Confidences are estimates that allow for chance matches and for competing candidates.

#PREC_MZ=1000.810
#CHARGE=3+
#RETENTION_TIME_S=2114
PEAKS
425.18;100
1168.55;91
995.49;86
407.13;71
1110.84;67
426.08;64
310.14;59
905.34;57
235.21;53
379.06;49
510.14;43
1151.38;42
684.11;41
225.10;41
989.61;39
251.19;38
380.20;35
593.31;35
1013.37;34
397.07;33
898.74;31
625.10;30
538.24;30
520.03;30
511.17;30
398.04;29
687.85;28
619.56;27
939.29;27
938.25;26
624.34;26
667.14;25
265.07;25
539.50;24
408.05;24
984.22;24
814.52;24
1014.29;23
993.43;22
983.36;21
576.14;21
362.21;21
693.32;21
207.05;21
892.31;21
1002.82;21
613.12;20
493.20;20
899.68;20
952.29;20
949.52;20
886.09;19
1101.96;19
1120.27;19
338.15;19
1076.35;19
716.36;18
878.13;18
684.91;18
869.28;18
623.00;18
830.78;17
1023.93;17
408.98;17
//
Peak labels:
- y2, 310.14
- y5, 593.31
- y8, 1013.37
- y10²⁺, 624.34
- y15²⁺, 898.74
- y16²⁺, 949.52
- y17²⁺, 993.43
- y23³⁺, 905.34
- b5, 538.24
- b6, 667.14
- b8, 869.28
- b13²⁺, 687.85
- b4-H2O or y3-H2O, 407.13
- y3 or b4, 425.18
- y8+i, 1014.29
Candidate: EASHIEDSFSTGLLEHPHYTRPADYK - almost certain, 98%
Formula: C133H194N36O44
Backbone bonds with an ion: 12 of 25
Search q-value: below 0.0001
Taxon: Bacillus subtilis
Observed mass: 2999.408 Da
Stretches of unproven order: E1-S3, H4-I5, D7-S8, G12-L13, L14-H16, P17-H18, Y19-R21, P22-D24, Y25-K26

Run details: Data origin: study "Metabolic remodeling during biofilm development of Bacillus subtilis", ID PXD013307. Sampled organism(s): Bacillus subtilis subsp. subtilis NCIB 3610 = ATCC 6051 = DSM 10. Conditions of this sample: strain: NCIB 3610; material: pellicle biofilm cells; time: 32 h. Protein cleavage by trypsin. Note that fragmentation was by HCD. Fragment m/z values are accurate only to about 0.5.